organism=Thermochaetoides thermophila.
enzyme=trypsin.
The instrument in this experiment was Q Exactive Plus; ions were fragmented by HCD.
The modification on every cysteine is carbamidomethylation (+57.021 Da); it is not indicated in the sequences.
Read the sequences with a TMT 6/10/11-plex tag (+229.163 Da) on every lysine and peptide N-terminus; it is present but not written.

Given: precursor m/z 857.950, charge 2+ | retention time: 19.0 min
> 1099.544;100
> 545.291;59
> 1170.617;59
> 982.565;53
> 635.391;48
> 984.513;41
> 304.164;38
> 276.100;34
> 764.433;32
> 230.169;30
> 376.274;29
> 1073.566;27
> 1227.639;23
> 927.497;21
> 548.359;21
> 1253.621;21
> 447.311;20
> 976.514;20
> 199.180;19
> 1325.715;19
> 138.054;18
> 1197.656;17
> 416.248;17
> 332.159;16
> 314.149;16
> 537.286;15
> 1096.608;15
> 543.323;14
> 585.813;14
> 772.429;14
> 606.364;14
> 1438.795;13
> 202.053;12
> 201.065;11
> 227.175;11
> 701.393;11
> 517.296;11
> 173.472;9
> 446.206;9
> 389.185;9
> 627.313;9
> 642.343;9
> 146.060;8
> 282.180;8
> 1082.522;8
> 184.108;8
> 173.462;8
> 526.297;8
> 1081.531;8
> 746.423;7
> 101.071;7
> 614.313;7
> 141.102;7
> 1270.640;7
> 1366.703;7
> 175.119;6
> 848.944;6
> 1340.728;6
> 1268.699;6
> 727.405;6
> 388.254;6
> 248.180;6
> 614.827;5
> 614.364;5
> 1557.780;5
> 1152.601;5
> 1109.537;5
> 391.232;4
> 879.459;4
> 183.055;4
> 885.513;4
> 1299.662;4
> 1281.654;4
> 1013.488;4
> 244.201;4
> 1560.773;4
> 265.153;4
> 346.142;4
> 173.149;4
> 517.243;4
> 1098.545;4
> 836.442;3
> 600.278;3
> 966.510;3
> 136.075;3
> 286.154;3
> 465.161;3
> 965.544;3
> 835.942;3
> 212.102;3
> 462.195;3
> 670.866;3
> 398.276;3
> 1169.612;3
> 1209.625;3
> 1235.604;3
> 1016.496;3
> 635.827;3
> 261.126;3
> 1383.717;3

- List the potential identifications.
  WEPPPGTDTEK
Assignment confidence: highly likely, 90%

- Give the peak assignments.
  376.274 y1; 606.364 y3; 879.459 y6; 976.514 y7; 1073.566 y8; 537.286 y8^2; 1170.617 y9; 585.813 y9^2; 1299.662 y10; 416.248 b1; 545.291 b2; 642.343 b3; 836.442 b5; 1109.537 b8; 1152.601 y9-18; 1281.654 y10-18; 388.254 a1; 517.296 a2; 848.944 p-18^2; 230.169 whole tag

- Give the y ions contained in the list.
  y1, y3, y6, y7, y8, y9 and y10.

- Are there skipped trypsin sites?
  It has none.

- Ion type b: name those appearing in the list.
  b1, b2, b3, b5 and b8.

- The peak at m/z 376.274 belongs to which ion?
  At m/z 376.274: y1, corresponding to the last residue (K), charge 1+.